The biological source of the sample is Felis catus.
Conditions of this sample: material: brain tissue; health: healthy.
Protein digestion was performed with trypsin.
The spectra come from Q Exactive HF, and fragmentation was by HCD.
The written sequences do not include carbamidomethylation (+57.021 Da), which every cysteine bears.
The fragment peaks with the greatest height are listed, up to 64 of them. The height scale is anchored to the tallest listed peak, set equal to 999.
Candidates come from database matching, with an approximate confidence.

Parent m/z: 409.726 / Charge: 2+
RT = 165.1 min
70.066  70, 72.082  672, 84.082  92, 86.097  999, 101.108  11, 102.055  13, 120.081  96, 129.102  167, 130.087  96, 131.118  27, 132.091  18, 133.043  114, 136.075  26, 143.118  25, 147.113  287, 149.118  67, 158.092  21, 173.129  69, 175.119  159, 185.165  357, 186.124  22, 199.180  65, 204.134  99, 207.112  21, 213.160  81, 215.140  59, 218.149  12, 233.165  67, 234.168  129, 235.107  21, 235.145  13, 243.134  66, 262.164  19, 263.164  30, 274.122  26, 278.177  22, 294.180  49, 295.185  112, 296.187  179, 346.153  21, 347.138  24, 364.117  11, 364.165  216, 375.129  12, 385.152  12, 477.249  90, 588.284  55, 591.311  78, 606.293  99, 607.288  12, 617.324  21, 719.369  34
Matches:
  VLELCGK, 99%
Chemical formula: C35H63N9O11S | Calculated mass: 817.4368 Da | Cleavages seen: 6 of 6 | Source protein: ES1 protein homolog, mitochondrial (A0ABI7YWJ1) | Protein positions: 227-233 | Species: Felis catus | Order not shown by the fragments: none
Interpreted peaks: 72.082 = V immonium; 84.082 = K-NH3 immonium; 86.097 = L/I immonium; 101.108 = K immonium; 102.055 = E immonium; 129.102 = y1-H2O; 130.087 = y1-NH3; 133.043 = C(cam) immonium; 147.113 = y1; 185.165 = a2; 186.124 = y2-H2O; 204.134 = y2; 213.160 = b2; 215.140 = int LE-CO; 243.134 = int LE; 274.122 = int LC; 346.153 = y3-H2O; 347.138 = y3-NH3; 364.165 = y3; 477.249 = y4; 588.284 = y5-H2O; 606.293 = y5; 719.369 = y6